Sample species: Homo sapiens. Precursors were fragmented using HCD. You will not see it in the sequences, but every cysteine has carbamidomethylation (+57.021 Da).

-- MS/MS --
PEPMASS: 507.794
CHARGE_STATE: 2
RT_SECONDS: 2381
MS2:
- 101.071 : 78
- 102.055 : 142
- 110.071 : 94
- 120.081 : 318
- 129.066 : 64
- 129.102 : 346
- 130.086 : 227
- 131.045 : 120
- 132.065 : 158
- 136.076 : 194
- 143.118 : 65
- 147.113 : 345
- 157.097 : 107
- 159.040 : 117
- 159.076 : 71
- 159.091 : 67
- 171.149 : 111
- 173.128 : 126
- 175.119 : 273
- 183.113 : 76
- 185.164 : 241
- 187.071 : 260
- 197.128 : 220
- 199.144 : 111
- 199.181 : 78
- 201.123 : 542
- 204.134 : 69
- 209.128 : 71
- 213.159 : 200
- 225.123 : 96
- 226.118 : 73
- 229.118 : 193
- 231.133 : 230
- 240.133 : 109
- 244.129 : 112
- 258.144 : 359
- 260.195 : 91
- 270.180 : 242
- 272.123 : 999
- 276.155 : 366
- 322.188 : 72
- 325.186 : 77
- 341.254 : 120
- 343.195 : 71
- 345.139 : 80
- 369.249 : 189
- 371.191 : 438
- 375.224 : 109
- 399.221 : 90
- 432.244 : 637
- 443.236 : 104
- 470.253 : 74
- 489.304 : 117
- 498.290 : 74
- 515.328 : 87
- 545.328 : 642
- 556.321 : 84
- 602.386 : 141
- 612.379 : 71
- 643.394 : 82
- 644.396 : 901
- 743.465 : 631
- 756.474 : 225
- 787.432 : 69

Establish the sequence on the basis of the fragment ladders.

A precursor at m/z 507.794 with charge 2+ means a neutral mass of 1013.573 Da.

Stepping through the y ions from the C-terminus, beginning from water plus a proton (19.018):
y1 147.113: +128.095 = K
y2 276.155: +129.042 = E
y3 375.224: +99.069 = V
y4 432.244: +57.020 = G
y5 545.328: +113.084 = L/I
y6 644.396: +99.068 = V
y7 743.465: +99.069 = V
Subtract the last y ion from the whole peptide (MH+): 271.12 = a gap (could be D + R, in either order)

From the N-terminus, the b series, with one proton (1.007) as its origin:
b1 159.040: +158.033 = D with the terminal +43.01
b2 272.123: +113.083 = L/I
b3 371.191: +99.068 = V

The spectrum is assigned to [+43.0058]-DIVVLGVEK, calculated mass 1013.576 Da. The masses do not tell L from I, so that choice is not read from the ladders.

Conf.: almost certain, 99%
Identified fragments: 102.055 [imm E] | 129.102 [y1-H2O] | 130.086 [y1-NH3] | 131.045 [a1] | 147.113 [y1] | 157.097 [int GV] | 159.040 [b1] | 171.149 [int VV-CO] | 185.164 [int IV-CO] | 199.144 [int VV] | 201.123 [int VE-CO] | 213.159 [int IV] | 229.118 [int VE] | 244.129 [a2] | 258.144 [y2-H2O] | 270.180 [int VLG] | 272.123 [b2] | 276.155 [y2] | 343.195 [a3] | 369.249 [int VVLG] | 371.191 [b3] | 375.224 [y3] | 399.221 [int LGVE] | 432.244 [y4] | 545.328 [y5] | 644.396 [y6] | 743.465 [y7]